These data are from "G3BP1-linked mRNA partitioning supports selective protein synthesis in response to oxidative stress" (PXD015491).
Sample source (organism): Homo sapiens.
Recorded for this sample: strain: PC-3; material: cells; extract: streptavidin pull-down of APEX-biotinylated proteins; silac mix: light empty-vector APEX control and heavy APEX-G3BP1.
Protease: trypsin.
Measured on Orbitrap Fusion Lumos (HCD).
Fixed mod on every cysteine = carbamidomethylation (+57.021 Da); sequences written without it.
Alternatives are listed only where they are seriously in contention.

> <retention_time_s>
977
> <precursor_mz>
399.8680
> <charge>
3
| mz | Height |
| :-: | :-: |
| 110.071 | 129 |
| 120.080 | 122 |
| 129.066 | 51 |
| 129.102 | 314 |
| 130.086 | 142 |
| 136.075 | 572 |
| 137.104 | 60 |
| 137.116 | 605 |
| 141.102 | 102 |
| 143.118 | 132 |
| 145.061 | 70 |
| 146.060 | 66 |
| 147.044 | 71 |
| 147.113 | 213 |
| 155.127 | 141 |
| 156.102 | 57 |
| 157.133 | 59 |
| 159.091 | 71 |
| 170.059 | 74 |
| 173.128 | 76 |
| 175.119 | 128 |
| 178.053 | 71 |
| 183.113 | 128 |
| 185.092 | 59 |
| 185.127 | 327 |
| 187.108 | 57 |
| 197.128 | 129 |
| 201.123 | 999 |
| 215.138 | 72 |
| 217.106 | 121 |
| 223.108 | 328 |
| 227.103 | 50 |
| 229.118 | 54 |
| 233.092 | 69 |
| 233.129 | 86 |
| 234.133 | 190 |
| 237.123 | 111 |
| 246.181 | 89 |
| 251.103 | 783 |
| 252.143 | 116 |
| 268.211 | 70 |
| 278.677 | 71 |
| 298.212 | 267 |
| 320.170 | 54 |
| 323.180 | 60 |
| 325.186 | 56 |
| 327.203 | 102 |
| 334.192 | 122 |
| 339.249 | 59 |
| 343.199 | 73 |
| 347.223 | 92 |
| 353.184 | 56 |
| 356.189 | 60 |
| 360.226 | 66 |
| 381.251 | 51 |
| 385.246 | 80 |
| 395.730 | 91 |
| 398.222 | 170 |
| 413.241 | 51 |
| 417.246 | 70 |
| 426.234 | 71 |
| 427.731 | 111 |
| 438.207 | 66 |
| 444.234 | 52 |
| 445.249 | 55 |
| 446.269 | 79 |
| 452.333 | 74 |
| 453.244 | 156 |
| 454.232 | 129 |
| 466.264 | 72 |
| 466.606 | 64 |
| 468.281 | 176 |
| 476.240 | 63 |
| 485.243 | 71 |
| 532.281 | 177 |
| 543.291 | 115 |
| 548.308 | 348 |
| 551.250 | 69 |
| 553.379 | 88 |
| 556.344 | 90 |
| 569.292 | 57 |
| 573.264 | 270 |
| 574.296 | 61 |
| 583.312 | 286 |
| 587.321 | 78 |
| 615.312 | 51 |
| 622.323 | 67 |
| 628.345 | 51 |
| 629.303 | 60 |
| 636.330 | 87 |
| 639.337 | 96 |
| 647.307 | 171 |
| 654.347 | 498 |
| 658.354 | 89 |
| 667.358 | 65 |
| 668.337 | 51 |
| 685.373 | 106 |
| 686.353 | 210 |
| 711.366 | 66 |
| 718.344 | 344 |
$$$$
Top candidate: DLDK(+8.01)ADSM(+15.99)IR(+10.01)
Conf.: 0.99
Not ruled out: -
Modified residues: a heavy SILAC label on K4, oxidation on M8 and a heavy SILAC label on R10
Elemental formula: C35[13C]12H82N8[15N]6O19S
Theoretical neutral mass: 1196.5826 Da
Bond coverage: 8 of 9
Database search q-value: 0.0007
From protein: Plectin (PLEC, Q15149)
Position in protein: 578-587
Protein's organism: Homo sapiens
Residues whose order the peaks leave open: D1-L2
Annotation: a2 201.123, y6-CH4SO 654.347, y6 718.344, y1 185.127, y5-CH4SO 583.312, y2 298.212, y4 532.281, y4-CH4SO 468.281, y5 647.307, y8-CH4SO^2+ 453.244, y7^2+ 427.731, y7-CH4SO^2+ 395.730, y8^2+ 485.243, y8-H2O^2+ 476.240, y5-H2O 629.303, y3 445.249, b2 229.118, y3-CH4SO 381.251